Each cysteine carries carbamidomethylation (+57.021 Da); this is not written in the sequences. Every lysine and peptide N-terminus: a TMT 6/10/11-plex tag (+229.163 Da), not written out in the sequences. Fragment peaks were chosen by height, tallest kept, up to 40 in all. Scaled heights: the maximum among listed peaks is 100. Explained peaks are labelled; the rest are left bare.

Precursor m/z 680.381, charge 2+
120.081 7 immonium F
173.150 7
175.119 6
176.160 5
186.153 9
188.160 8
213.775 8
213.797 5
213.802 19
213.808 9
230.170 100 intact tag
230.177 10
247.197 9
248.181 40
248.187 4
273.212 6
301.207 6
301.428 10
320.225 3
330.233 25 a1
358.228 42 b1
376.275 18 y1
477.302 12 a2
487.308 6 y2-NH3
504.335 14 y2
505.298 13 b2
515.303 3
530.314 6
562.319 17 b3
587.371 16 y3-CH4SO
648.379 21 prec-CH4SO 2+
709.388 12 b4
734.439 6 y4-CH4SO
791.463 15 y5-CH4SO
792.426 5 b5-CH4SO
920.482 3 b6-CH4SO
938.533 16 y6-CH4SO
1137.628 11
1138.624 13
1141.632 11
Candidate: QFGFM[+15.9949]QK (99%)
Modifications: oxidation on M5
Formula: C57[13C]8H100N12[15N]2O15S
Monoisotopic mass: 1358.7422 Da
Bond coverage: 6 of 6
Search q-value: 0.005
Protein match: Inositol 1,4,5-trisphosphate-gated calcium channel ITPR1 (Itpr1, P11881)
Protein positions: 577-583
Residues whose order the peaks leave open: none

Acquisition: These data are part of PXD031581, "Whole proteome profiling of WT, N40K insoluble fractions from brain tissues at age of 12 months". Sample species: Mus musculus. Conditions of this sample: run type: fraction series; material: hippocampus; time: 12 months of age; extract: RIPA-insoluble fraction (8 M urea, 2% SDS); tmt mix: wild type and N40K transgenic; fraction: 32. The peptides result from digestion with trypsin. Setup: Q Exactive HF, HCD.